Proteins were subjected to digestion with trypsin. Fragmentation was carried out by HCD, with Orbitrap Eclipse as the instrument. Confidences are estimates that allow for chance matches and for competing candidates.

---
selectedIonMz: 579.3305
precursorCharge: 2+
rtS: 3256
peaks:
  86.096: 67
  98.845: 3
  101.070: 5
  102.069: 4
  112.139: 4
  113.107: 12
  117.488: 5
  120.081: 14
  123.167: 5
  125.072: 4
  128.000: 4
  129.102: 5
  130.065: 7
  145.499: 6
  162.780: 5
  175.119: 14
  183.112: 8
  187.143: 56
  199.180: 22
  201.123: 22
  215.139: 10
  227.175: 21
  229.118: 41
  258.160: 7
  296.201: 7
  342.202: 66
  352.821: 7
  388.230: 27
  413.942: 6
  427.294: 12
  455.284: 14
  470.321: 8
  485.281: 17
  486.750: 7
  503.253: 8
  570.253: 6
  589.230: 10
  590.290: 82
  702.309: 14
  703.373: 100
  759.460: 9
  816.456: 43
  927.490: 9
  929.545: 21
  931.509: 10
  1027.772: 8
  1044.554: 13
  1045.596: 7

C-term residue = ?
R (arginine).

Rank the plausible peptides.
LDLLLSDAAAR [high]

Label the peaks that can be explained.
175.119 y1 | 388.230 y4 | 503.253 y5 | 590.290 y6 | 703.373 y7 | 816.456 y8 | 929.545 y9 | 229.118 b2 | 342.202 b3 | 455.284 b4 | 201.123 a2 | 427.294 a4 | 199.180 internal LL-28 | 227.175 internal LL | 86.096 Imm-L/I

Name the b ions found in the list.
b2, b3 and b4.

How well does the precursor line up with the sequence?
The expected m/z is 579.3299, making the error +1.1 ppm.